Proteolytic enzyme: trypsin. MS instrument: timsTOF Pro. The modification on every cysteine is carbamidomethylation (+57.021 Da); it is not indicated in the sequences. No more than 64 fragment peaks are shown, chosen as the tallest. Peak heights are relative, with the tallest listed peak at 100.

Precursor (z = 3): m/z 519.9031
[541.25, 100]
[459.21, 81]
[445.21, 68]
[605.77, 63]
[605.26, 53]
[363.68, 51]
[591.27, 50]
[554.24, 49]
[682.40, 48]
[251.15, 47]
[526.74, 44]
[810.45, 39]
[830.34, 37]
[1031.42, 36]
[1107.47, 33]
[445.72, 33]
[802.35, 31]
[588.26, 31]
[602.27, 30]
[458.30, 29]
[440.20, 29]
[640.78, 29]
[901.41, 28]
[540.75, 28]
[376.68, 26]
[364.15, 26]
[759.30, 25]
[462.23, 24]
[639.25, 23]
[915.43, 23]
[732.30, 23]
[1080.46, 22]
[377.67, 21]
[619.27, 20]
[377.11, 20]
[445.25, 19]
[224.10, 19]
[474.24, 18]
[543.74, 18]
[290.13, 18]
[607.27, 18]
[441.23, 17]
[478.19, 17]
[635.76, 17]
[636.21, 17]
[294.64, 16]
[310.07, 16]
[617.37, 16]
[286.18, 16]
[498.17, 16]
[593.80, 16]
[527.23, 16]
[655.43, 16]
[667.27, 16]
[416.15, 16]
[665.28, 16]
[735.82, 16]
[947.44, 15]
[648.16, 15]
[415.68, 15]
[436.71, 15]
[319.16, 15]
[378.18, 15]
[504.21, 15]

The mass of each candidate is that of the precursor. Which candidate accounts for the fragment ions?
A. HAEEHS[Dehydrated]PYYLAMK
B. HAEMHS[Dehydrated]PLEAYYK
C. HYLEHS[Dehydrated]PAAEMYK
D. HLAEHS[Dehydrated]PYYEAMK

HLAEHS[Dehydrated]PYYEAMK, candidate D. Count the b and y ions that match: 2 for A, 0 for B, 1 for C and 9 for D.

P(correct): 90%
Peaks accounted for: 251.15 [b2], 294.64 [b5++], 364.15 [int. YEA], 377.67 [b7++], 459.21 [b8++], 540.75 [b9++], 554.24 [y9++], 605.26 [b10++], 640.78 [b11++], 901.41 [y7], 1080.46 [b9], 1107.47 [y9]